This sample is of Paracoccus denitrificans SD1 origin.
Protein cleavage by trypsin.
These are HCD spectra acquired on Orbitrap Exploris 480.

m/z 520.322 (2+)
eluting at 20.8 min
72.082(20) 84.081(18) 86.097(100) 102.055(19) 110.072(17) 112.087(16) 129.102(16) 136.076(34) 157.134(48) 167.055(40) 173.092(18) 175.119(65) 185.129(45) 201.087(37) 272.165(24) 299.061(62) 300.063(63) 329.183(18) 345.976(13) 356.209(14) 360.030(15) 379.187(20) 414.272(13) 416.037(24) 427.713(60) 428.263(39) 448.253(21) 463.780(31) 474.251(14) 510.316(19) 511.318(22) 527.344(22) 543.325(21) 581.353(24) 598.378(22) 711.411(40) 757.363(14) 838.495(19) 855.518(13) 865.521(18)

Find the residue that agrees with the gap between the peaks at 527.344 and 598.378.
Measured gap 71.034 versus residue mass 71.037: a match to alanine (A).

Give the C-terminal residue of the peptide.
R = arginine.

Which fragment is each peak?
imm V 72.08 | imm L/I 86.10 | imm R-17 112.09 | a2 157.13 | y1 175.12 | b2 185.13 | b3 272.17 | b4 329.18 | y8^2+ 428.26 | y9^2+ 463.78 | y4-17 510.32 | parent-18^2+ 511.32 | y4 527.34 | y5-17 581.35 | y5 598.38 | y8-17 838.50 | y8 855.52 | b9 865.52

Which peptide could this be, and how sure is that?
1. LASGIAPVRR | 99%

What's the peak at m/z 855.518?
Peak m/z 855.518 -> y8: the last 8 residues (SGIAPVRR), charge 1+.

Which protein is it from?
Amidohydrolase (Pden_3916, A1B8Y8), residues 297 to 306.

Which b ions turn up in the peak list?
b2, b3, b4 and b9.

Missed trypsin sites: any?
1, namely after R9.